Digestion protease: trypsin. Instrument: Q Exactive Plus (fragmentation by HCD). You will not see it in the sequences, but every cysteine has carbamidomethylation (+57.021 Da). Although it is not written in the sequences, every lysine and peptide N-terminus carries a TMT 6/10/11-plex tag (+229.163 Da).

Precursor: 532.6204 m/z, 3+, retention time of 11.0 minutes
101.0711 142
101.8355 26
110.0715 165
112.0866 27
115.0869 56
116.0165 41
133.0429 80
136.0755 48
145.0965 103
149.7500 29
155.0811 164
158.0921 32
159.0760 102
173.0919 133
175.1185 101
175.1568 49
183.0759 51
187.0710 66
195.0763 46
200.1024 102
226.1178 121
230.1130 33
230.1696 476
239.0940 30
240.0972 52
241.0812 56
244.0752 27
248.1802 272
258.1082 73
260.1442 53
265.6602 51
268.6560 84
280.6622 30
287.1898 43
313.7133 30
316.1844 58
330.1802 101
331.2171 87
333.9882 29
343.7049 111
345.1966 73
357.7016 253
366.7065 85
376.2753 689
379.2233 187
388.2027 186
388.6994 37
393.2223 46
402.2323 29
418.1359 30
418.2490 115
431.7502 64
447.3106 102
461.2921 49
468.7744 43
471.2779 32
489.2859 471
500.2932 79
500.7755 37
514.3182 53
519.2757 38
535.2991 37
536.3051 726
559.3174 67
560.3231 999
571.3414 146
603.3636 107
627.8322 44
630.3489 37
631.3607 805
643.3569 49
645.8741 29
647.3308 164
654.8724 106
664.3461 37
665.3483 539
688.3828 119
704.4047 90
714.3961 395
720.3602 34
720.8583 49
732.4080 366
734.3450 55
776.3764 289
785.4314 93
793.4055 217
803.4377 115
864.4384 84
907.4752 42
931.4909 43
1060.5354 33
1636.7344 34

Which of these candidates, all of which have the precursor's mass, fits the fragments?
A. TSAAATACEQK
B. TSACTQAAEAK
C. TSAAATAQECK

Candidate C, TSAAATAQECK.

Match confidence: almost certain
Fragment matches: 101.0711 immonium Q, 133.0429 immonium C(cam), 145.0965 internal AT-CO, 155.0811 internal AT-H2O, 159.0760 internal SA, 173.0919 internal AT, 200.1024 internal AQ, 230.1130 internal SAA, 230.1696 whole tag, 240.0972 internal QE-H2O, 258.1082 internal QE, 260.1442 y2-NH3^2+, 268.6560 y2^2+, 331.2171 b1, 376.2753 y1, 388.2027 y4-H2O^2+, 418.1359 internal QEC, 418.2490 b2, 461.2921 a3, 471.2779 b3-H2O, 489.2859 b3, 519.2757 y2-NH3, 536.3051 y2, 560.3231 b4, 603.3636 a5, 631.3607 b5, 647.3308 y3-H2O, 665.3483 y3, 714.3961 b6-H2O, 732.4080 b6, 776.3764 y4-NH3, 785.4314 b7-H2O, 793.4055 y4, 803.4377 b7, 864.4384 y5, 1060.5354 b9